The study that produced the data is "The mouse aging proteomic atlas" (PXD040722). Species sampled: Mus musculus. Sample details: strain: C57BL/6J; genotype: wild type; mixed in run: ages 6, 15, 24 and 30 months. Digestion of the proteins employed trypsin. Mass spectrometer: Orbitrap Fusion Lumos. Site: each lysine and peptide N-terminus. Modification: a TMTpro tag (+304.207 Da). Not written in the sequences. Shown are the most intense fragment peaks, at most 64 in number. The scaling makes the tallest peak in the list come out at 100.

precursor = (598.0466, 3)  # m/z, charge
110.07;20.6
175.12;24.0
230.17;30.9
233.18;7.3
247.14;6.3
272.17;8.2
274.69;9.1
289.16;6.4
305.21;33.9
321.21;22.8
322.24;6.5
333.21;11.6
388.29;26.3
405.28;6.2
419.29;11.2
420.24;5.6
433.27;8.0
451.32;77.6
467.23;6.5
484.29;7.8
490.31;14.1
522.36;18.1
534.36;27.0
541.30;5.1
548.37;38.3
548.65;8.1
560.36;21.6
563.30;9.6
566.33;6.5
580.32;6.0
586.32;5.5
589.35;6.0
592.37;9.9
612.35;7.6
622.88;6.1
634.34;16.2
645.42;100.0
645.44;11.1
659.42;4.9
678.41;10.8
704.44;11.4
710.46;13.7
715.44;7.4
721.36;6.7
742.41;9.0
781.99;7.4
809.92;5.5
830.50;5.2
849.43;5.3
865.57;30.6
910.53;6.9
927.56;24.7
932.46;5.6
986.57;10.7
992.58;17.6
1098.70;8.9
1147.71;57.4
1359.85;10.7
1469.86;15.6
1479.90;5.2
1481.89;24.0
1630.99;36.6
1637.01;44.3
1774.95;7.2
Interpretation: QKPGQPPK (0.99)
Explained intensity: 40%
Bond coverage: 6 of 7
Residues the ladder does not order: G4-Q5
Identified fragments: 274.69 [y2++], 305.21 [cleaved tag], 405.28 [a1], 451.32 [y1], 548.37 [y2], 592.37 [precursor-NH3+++], 622.88 [b6++], 645.42 [y3], 715.44 [int(KPGQ)], 830.50 [y5], 865.57 [b2], 910.53 [y6-NH3], 927.56 [y6], 1147.71 [b5], 1359.85 [y7]